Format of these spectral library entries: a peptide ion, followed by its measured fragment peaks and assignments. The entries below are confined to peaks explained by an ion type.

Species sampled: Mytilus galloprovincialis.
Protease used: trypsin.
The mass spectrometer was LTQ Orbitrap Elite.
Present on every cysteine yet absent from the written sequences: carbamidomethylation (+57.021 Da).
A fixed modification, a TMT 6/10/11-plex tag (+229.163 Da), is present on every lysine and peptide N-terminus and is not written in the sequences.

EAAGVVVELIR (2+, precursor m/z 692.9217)
x: 102.055 | abundance: 6 | ann: immonium E
x: 158.092 | abundance: 8 | ann: y1-NH3
x: 175.119 | abundance: 51 | ann: y1
x: 228.135 | abundance: 5 | ann: int AGV
x: 229.118 | abundance: 7 | ann: int VE
x: 230.170 | abundance: 56 | ann: tag ion
x: 271.176 | abundance: 17 | ann: y2-NH3
x: 299.171 | abundance: 6 | ann: int AAGV
x: 327.201 | abundance: 4 | ann: int AGVV
x: 331.217 | abundance: 21 | ann: a1
x: 359.213 | abundance: 33 | ann: b1
x: 401.287 | abundance: 20 | ann: y3
x: 402.255 | abundance: 8 | ann: a2
x: 430.249 | abundance: 22 | ann: b2
x: 473.293 | abundance: 5 | ann: a3
x: 501.284 | abundance: 16 | ann: b3
x: 530.328 | abundance: 6 | ann: y4
x: 558.309 | abundance: 40 | ann: b4
x: 629.385 | abundance: 19 | ann: a5
x: 657.377 | abundance: 95 | ann: b5
x: 728.464 | abundance: 14 | ann: y6
x: 756.445 | abundance: 100 | ann: b6
x: 855.513 | abundance: 38 | ann: b7
x: 884.555 | abundance: 26 | ann: y8
x: 955.592 | abundance: 35 | ann: y9
x: 984.556 | abundance: 63 | ann: b8
x: 1026.632 | abundance: 80 | ann: y10
x: 1097.642 | abundance: 14 | ann: b9
Reliability: almost certain

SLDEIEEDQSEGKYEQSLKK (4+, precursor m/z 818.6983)
x: 101.071 | abundance: 6 | ann: immonium Q
x: 102.055 | abundance: 15 | ann: immonium E
x: 136.075 | abundance: 7 | ann: immonium Y
x: 230.170 | abundance: 100 | ann: tag ion
x: 289.207 | abundance: 6 | ann: a1
x: 317.203 | abundance: 17 | ann: b1
x: 376.275 | abundance: 36 | ann: y1
x: 430.286 | abundance: 8 | ann: b2
x: 545.312 | abundance: 43 | ann: b3
x: 646.358 | abundance: 12 | ann: a4
x: 674.356 | abundance: 74 | ann: b4
x: 733.535 | abundance: 11 | ann: y2
x: 759.444 | abundance: 9 | ann: a5
x: 787.438 | abundance: 36 | ann: b5
x: 846.615 | abundance: 7 | ann: y3
x: 916.481 | abundance: 37 | ann: b6
x: 933.651 | abundance: 7 | ann: y4
x: 1045.516 | abundance: 7 | ann: b7
x: 1061.703 | abundance: 7 | ann: y5
x: 1114.131 | abundance: 6 | ann: y13++
x: 1160.554 | abundance: 61 | ann: b8
x: 1190.744 | abundance: 13 | ann: y6
x: 1288.607 | abundance: 6 | ann: b9
x: 1353.817 | abundance: 11 | ann: y7
x: 1504.667 | abundance: 10 | ann: b11
Reliability: almost certain

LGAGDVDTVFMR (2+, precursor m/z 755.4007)
x: 120.081 | abundance: 24 | ann: immonium F
x: 158.093 | abundance: 10 | ann: y1-NH3
x: 175.119 | abundance: 43 | ann: y1
x: 215.103 | abundance: 8 | ann: int DV
x: 230.170 | abundance: 100 | ann: tag ion
x: 289.133 | abundance: 14 | ann: y2-NH3
x: 301.115 | abundance: 6 | ann: int GAGD
x: 315.259 | abundance: 22 | ann: a1
x: 343.254 | abundance: 15 | ann: b1
x: 400.276 | abundance: 15 | ann: b2
x: 436.202 | abundance: 10 | ann: y3-NH3
x: 443.317 | abundance: 7 | ann: a3
x: 471.316 | abundance: 7 | ann: b3
x: 643.361 | abundance: 86 | ann: b5
x: 653.345 | abundance: 98 | ann: y5
x: 714.432 | abundance: 7 | ann: a6
x: 742.432 | abundance: 20 | ann: b6
x: 751.339 | abundance: 7 | ann: y6-NH3
x: 768.371 | abundance: 7 | ann: y6
x: 857.458 | abundance: 90 | ann: b7
x: 867.441 | abundance: 55 | ann: y7
x: 930.513 | abundance: 10 | ann: a8
x: 940.487 | abundance: 22 | ann: b8-H2O
x: 958.503 | abundance: 57 | ann: b8
x: 982.469 | abundance: 9 | ann: y8
x: 1039.484 | abundance: 10 | ann: y9
x: 1057.573 | abundance: 19 | ann: b9
x: 1110.525 | abundance: 8 | ann: y10
x: 1167.547 | abundance: 69 | ann: y11
Reliability: almost certain

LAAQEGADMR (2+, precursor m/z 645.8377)
x: 104.052 | abundance: 4 | ann: immonium M
x: 158.093 | abundance: 10 | ann: y1-NH3
x: 175.119 | abundance: 27 | ann: y1
x: 230.170 | abundance: 67 | ann: tag ion
x: 244.093 | abundance: 4 | ann: int GAD
x: 271.140 | abundance: 4 | ann: int AAQ
x: 289.133 | abundance: 11 | ann: y2-NH3
x: 306.159 | abundance: 100 | ann: y2
x: 315.259 | abundance: 14 | ann: a1
x: 343.254 | abundance: 20 | ann: b1
x: 386.167 | abundance: 3 | ann: int AQEG
x: 414.292 | abundance: 15 | ann: b2
x: 485.328 | abundance: 17 | ann: b3
x: 549.243 | abundance: 8 | ann: y5
x: 585.391 | abundance: 5 | ann: a4
x: 613.386 | abundance: 17 | ann: b4
x: 678.288 | abundance: 8 | ann: y6
x: 714.430 | abundance: 5 | ann: a5
x: 742.430 | abundance: 11 | ann: b5
x: 789.318 | abundance: 4 | ann: y7-NH3
x: 799.450 | abundance: 8 | ann: b6
x: 870.481 | abundance: 13 | ann: b7
x: 877.379 | abundance: 9 | ann: y8
x: 948.418 | abundance: 19 | ann: y9
x: 985.515 | abundance: 44 | ann: b8
Reliability: almost certain

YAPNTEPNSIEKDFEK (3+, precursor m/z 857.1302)
x: 230.170 | abundance: 100 | ann: tag ion
x: 295.142 | abundance: 4 | ann: int PNT-H2O
x: 313.152 | abundance: 7 | ann: int PNT
x: 365.238 | abundance: 33 | ann: a1
x: 376.275 | abundance: 20 | ann: y1
x: 393.233 | abundance: 69 | ann: b1
x: 436.277 | abundance: 10 | ann: a2
x: 442.194 | abundance: 7 | ann: int PNTE
x: 464.270 | abundance: 51 | ann: b2
x: 505.320 | abundance: 6 | ann: y2
x: 652.386 | abundance: 34 | ann: y3
x: 675.363 | abundance: 10 | ann: b4
x: 767.417 | abundance: 9 | ann: y4
x: 776.413 | abundance: 6 | ann: b5
x: 877.458 | abundance: 14 | ann: a6
x: 905.459 | abundance: 38 | ann: b6
x: 1124.671 | abundance: 13 | ann: y5
x: 1253.709 | abundance: 14 | ann: y6
x: 1366.798 | abundance: 8 | ann: y7
x: 1647.900 | abundance: 8 | ann: y10-NH3
x: 1664.929 | abundance: 27 | ann: y10
Reliability: almost certain